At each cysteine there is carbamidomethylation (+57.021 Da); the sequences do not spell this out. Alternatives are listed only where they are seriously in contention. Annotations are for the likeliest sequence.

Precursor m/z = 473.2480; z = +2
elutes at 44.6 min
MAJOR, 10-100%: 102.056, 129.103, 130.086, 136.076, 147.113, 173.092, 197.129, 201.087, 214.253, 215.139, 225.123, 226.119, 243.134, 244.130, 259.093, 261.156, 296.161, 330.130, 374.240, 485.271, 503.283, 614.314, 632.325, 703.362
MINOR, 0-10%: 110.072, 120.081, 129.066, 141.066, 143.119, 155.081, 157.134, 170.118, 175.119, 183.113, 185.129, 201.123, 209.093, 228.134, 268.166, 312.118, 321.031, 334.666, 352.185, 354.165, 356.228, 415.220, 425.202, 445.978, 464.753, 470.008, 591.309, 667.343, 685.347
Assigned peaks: 102.056: a1, 129.103: y1-H2O, 130.086: y1-NH3, 147.113: y1, 157.134: internal LA-CO, 173.092: internal AE-CO, 185.129: internal LA, 201.087: internal AE, 215.139: a2, 225.123: b2-H2O, 228.134: internal IN, 243.134: b2, 244.130: y2-NH3, 259.093: internal EE, 261.156: y2, 296.161: b3-H2O, 312.118: internal AEE-H2O, 330.130: internal AEE, 352.185: y6++, 356.228: y3-H2O, 374.240: y3, 425.202: b4-H2O, 485.271: y4-H2O, 503.283: y4, 614.314: y5-H2O, 632.325: y5, 685.347: b6, 703.362: y6
Possible peptides:
1) ELAEEINK [firm, 99%]
Modified residues: none | Chemical formula: C40H68N10O16 | Intensity explained: 75% | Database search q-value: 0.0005 | Stretches of unproven order: E1-L2

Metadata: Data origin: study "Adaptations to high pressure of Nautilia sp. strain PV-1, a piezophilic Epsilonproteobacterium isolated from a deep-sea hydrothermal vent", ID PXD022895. The sample was prepared from Nautilia sp. PV-1. The sample: strain: PV-1; material: cells; genome: NZ_CP026530. Enzyme used for proteolysis: trypsin. The data come from Q Exactive HF.